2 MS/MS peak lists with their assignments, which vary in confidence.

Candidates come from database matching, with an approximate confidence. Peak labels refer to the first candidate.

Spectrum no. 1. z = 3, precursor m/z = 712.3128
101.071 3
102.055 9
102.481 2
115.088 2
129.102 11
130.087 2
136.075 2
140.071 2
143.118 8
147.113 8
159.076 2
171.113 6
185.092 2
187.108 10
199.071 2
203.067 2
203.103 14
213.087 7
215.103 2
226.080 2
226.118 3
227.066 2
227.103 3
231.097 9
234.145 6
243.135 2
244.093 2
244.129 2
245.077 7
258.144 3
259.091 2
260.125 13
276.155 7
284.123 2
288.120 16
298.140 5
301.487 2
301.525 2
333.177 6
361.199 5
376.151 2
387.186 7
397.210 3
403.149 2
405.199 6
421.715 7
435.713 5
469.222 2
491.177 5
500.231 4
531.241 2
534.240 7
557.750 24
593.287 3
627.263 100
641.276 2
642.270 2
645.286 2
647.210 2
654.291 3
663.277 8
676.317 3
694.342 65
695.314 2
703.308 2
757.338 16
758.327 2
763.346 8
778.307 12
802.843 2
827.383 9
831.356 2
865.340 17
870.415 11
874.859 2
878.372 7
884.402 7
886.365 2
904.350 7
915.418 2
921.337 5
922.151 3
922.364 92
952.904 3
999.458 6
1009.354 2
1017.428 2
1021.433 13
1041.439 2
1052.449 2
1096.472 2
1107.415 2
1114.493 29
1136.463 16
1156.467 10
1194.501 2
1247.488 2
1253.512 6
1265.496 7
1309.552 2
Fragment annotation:
- imm(E), 102.055
- y1-H2O, 129.102
- y1-NH3, 130.087
- y1, 147.113
- internal DV-CO, 187.108
- internal SD, 203.067
- y3++, 203.103
- b2-H2O, 213.087
- internal DV, 215.103
- internal VGS-H2O, 226.118
- internal ED-H2O, 227.066
- internal PE, 227.103
- b2, 231.097
- internal EI, 243.135
- internal VGS, 244.129
- internal ED, 245.077
- y2-H2O, 258.144
- internal EE, 259.091
- y2, 276.155
- y3-H2O, 387.186
- y3, 405.199
- b7++, 435.713
- b8++, 500.231
- b4, 531.241
- y4, 534.240
- b9++, 557.750
- y5, 663.277
- b6, 757.338
- y6, 778.307
- y14++, 802.843
- y7, 865.340
- b7, 870.415
- y8-H2O, 904.350
- y8, 922.364
- y16++, 952.904
- b8, 999.458
- y17++, 1017.428
- y9, 1021.433
- b9-H2O, 1096.472
- b9, 1114.493
- y10, 1136.463
- y11-H2O, 1247.488
- y11, 1265.496
Shortlist:
  TEDK(cam)PEIEDVGSDEEEEK (60%)
  TED(cam)KPEIEDVGSDEEEEK (15%)
  TE(cam)DKPEIEDVGSDEEEEK (10%)
  none of these (15%)
The fragments leave the site open.
Protein: Heat shock protein HSP 90-alpha (HSP90AA1, P11501)

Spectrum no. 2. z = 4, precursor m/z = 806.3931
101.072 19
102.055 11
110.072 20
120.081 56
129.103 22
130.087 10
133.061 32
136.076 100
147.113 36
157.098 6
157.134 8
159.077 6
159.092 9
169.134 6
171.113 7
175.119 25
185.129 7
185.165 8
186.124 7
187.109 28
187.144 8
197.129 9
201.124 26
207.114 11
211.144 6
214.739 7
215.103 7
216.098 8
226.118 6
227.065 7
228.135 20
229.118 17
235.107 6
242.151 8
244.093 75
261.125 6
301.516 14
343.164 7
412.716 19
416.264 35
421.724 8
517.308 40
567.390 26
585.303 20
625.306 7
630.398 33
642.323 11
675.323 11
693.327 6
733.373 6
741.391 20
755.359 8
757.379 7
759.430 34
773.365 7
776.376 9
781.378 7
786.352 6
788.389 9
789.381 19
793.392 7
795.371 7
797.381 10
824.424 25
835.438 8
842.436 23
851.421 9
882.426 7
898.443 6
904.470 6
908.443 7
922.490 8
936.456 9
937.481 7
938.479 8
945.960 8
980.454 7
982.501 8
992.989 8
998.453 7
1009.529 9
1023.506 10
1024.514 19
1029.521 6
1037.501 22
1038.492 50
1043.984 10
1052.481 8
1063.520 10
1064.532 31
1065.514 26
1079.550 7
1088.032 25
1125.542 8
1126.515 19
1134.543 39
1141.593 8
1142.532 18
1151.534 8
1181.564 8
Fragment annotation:
- imm(Q), 101.072
- imm(E), 102.055
- imm(H), 110.072
- imm(F), 120.081
- imm(Y), 136.076
- y1, 175.119
- internal VAG, 228.135
- internal GLA, 242.151
- internal EGG, 244.093
- b8-H2O++, 412.716
- y4, 416.264
- b8++, 421.724
- y5, 517.308
- b5, 585.303
- b6-NH3, 625.306
- y6, 630.398
- b6, 642.323
- y13-H2O++, 675.323
- b7, 741.391
- y7, 759.430
- internal PVFEHY, 773.365
- b8-H2O, 824.424
- b8, 842.436
- y8, 922.490
- b25+++, 936.456
- b9-NH3, 938.479
- b17++, 992.989
- y9, 1009.529
- y20-H2O++, 1125.542
- y20++, 1134.543
- b21-NH3++, 1142.532
- y11, 1181.564
Shortlist:
  K(cam)DNVAGVTLPVFEHYQEGGDSYELTGLAR (65%)
  (cam)-KDNVAGVTLPVFEHYQEGGDSYELTGLAR (15%)
  none of these (20%)
The fragments leave the site open.

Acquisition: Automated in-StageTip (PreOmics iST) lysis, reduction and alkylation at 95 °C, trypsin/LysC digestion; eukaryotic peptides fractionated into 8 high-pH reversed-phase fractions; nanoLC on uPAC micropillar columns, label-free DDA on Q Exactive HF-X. The sample: organism: Gallus gallus; fraction: high-pH fraction 7. Digestion enzyme: trypsin. The method of fragmentation was HCD.